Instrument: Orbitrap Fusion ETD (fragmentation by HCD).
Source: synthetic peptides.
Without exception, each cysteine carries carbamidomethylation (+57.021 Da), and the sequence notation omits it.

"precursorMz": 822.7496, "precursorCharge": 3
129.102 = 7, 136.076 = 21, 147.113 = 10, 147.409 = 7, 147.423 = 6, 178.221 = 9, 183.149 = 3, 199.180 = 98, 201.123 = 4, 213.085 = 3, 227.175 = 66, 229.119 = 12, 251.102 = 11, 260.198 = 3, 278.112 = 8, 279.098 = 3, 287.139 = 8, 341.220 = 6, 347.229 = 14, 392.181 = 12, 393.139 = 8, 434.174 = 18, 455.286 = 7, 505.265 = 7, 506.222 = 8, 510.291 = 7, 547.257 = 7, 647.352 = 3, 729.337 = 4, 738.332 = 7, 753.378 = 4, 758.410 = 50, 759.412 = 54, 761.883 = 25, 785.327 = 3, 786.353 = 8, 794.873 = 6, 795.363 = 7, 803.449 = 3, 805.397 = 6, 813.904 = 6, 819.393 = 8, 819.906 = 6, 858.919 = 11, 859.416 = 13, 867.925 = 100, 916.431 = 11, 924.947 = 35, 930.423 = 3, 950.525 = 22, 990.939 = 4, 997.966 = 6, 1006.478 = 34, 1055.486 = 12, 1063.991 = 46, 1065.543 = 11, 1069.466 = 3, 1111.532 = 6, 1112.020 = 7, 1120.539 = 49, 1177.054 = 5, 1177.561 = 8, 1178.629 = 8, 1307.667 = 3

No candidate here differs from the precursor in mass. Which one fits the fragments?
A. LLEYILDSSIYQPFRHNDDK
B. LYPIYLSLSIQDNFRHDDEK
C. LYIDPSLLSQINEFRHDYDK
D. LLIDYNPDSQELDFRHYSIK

D.

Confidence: almost certain, 99%
Peaks accounted for: 147.113 y1 +K, 260.198 y2 +I, 347.229 y3 +S, 510.291 y4 +Y, 647.352 y5 +H, 803.449 y6 +R, 950.525 y7 +F, 1065.543 y8 +D, 1178.629 y9 +L, 1307.667 y10 +E, 761.883 y12²⁺ +SQ, 819.393 y13²⁺ +D, 867.925 y14²⁺ +P, 924.947 y15²⁺ +N, 1006.478 y16²⁺ +Y, 1063.991 y17²⁺ +D, 1120.539 y18²⁺ +I, 227.175 b2 +LL, 455.286 b4 +ID, 129.102 y1-H2O, 753.378 y12-NH3²⁺, 858.919 y14-H2O²⁺, 859.416 y14-NH3²⁺, 916.431 y15-NH3²⁺, 997.966 y16-NH3²⁺, 1055.486 y17-NH3²⁺, 1111.532 y18-H2O²⁺, 1112.020 y18-NH3²⁺, 199.180 a2, 201.123 SI internal, 213.085 PD internal, 229.119 ID internal, 251.102 YS internal, 278.112 YN internal, 279.098 DY internal, 392.181 IDY internal, 393.139 DYN internal, 505.265 LIDY internal, 506.222 IDYN internal, 136.076 imm Y, 819.906 y13²⁺+i